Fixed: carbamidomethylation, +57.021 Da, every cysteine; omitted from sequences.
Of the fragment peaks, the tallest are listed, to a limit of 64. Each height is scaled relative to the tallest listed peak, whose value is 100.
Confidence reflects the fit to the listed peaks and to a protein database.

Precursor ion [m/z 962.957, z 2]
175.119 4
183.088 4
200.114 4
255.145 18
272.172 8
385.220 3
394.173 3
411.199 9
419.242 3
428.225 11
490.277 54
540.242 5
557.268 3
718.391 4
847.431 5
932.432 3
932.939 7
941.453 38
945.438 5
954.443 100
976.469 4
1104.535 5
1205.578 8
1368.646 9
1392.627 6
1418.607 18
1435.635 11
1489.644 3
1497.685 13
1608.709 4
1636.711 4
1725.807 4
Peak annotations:
y1 175.12
b1 200.11
y2-17 255.15
y2 272.17
b3-17 411.20
y3 419.24
b3 428.23
y4 490.28
b4-17 540.24
b4 557.27
y6 718.39
y7 847.43
precursor-17^2 954.44
y8 976.47
y9 1104.54
y10 1205.58
y11 1368.65
b11-17 1418.61
b11 1435.64
b12-17 1489.64
y12 1497.69
b13-17 1636.71
y14 1725.81
Best match: [Carbamyl]-RLDEYTQEEIDAFPR
Match probability: 99%
Mods: carbamylation on the N-terminus
Elemental formula: C83H125N23O30
Calculated mass: 1923.8963 Da
Intensity explained: 81%
From protein: Large ribosomal subunit protein uL13m (MRPL13, Q9BYD1)
Protein's organism: Homo sapiens
Neutral mass: 1923.899 Da

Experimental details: Material from Homo sapiens was analysed. Experimental condition: clinical group: histologically normal; time: adult; material: CD4+ T cells; extract: basic reversed-phase peptide fractionation; method: basic reversed-phase fractionation, LTQ Orbitrap Elite; fraction: 20. The protease used was trypsin. Precursors were fragmented using HCD.